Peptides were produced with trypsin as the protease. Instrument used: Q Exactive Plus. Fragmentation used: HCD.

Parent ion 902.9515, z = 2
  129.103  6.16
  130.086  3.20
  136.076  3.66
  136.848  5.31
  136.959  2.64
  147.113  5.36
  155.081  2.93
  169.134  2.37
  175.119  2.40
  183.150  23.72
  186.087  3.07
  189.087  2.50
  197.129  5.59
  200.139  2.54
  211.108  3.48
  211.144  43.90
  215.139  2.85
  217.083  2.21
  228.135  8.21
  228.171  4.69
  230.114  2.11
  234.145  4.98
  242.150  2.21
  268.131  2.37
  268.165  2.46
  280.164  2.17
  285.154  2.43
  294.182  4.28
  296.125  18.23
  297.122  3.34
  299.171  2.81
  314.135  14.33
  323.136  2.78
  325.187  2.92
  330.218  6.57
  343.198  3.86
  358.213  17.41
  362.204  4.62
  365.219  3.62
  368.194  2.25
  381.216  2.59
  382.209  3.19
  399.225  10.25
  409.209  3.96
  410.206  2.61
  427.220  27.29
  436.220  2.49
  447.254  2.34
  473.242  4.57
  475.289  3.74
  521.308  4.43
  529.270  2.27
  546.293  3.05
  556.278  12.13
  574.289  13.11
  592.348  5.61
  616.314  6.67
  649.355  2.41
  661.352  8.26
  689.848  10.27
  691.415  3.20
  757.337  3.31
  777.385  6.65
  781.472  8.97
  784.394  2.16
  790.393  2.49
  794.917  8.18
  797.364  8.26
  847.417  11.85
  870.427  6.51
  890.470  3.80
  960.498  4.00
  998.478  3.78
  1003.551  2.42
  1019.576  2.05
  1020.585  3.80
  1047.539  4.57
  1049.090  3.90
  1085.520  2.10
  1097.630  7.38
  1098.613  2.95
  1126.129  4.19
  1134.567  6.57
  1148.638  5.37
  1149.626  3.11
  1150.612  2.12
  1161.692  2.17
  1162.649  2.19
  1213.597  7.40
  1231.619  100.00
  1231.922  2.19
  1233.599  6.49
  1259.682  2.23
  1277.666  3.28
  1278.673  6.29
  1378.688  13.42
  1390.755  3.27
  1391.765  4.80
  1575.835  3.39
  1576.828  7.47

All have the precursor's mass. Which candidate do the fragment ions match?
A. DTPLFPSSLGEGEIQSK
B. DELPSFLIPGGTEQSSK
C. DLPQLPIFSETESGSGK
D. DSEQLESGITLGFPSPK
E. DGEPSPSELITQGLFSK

Result: A, DTPLFPSSLGEGEIQSK. In terms of matched b and y ions, the counts are 19 for A, 2 for B, 1 for C, 1 for D and 4 for E.

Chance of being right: 0.99
Annotation:
| m/z | ion |
|---|---|
| 129.103 | y1-H2O |
| 130.086 | y1-NH3 |
| 147.113 | y1 |
| 183.150 | PL-CO internal |
| 189.087 | a2 |
| 211.144 | PL internal |
| 217.083 | b2 |
| 234.145 | y2 |
| 242.150 | IQ internal |
| 296.125 | b3-H2O |
| 314.135 | b3 |
| 358.213 | PLF internal |
| 362.204 | y3 |
| 399.225 | a4 |
| 409.209 | b4-H2O |
| 427.220 | b4 |
| 475.289 | y4 |
| 546.293 | a5 |
| 556.278 | b5-H2O |
| 574.289 | b5 |
| 616.314 | y12++ |
| 661.352 | y6 |
| 689.848 | y13++ |
| 790.393 | y7 |
| 794.917 | y15++ |
| 847.417 | y8 |
| 960.498 | y9 |
| 1047.539 | y10 |
| 1134.567 | y11 |
| 1231.619 | y12 |
| 1378.688 | y13 |
Probably co-isolated: VQGGALEESQLVAGVAFK, 2+, precursor 901.99. Ions: b2 228.135, b3 285.154, y2 294.182, y3 365.219, y5 521.308, y6 592.348, y7 691.415, y11 1148.638, y13 1390.755, y16 1575.835